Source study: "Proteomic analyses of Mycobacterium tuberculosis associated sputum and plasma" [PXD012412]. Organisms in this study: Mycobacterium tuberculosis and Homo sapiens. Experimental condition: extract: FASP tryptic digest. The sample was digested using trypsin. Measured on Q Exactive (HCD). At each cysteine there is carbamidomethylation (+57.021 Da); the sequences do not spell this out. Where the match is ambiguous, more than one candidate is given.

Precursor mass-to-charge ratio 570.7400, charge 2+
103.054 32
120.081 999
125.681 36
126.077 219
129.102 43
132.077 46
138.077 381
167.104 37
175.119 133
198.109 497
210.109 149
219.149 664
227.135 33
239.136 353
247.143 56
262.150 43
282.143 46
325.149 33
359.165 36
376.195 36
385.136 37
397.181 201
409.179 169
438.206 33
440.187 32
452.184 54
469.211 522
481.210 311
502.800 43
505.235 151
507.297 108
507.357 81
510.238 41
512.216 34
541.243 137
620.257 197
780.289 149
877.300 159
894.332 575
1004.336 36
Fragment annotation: 175.119: y1+ +R, 262.150: y2+ +S, 376.195: y3+ +N, 505.235: y4+ +E, 620.257: y5+ +D, 780.289: y6+ +C, 894.332: y7+ +N, 247.143: b2+ +FV, 359.165: y3-NH3+, 877.300: y7-NH3+, 219.149: a2+, 120.081: F immonium
Rank 1: FVNCDENSR
Conf.: 99%
Could also be: none found
Mods: only the fixed ones; Explained intensity: 46%; Source protein: Polymeric immunoglobulin receptor (PIGR, P01833); Protein positions: 517-525; Taxon: Homo sapiens; Precursor neutral mass: 1139.465 Da; Specificity: one end was not made by the enzyme